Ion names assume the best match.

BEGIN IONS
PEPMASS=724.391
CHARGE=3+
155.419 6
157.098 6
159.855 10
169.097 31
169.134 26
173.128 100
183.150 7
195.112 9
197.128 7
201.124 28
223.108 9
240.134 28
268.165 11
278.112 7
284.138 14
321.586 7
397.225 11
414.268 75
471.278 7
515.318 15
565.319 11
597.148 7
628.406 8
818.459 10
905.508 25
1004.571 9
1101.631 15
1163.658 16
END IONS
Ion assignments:
* 169.097 = internal PA
* 169.134 = internal PV-CO
* 173.128 = a2
* 197.128 = internal PV
* 201.124 = b2
* 268.165 = internal APV
* 278.112 = internal SW[Trp->Kynurenin]
* 284.138 = internal PW
* 397.225 = internal PWL
* 414.268 = y4
* 515.318 = y5
* 628.406 = y6
* 905.508 = y8
* 1004.571 = y9
* 1101.631 = y10
Rank 1: SLPAPWLSM[Oxidation]APVSW[Trp->Kynurenin]ITPGLK [20%]; else SLP[Oxidation]APWLSMAPVSW[Trp->Kynurenin]ITPGLK [5%]; else SLPAP[Oxidation]WLSMAPVSW[Trp->Kynurenin]ITPGLK [5%]; else something else [70%]

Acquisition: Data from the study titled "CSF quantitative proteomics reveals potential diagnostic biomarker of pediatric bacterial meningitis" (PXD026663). The sample was prepared from Homo sapiens. Sample conditions: material: cerebrospinal fluid. The peptides result from digestion with trypsin. MS/MS acquired on Q Exactive. Peaks come from MaxQuant's processed lists, in which most multiply charged fragments are given as 1+.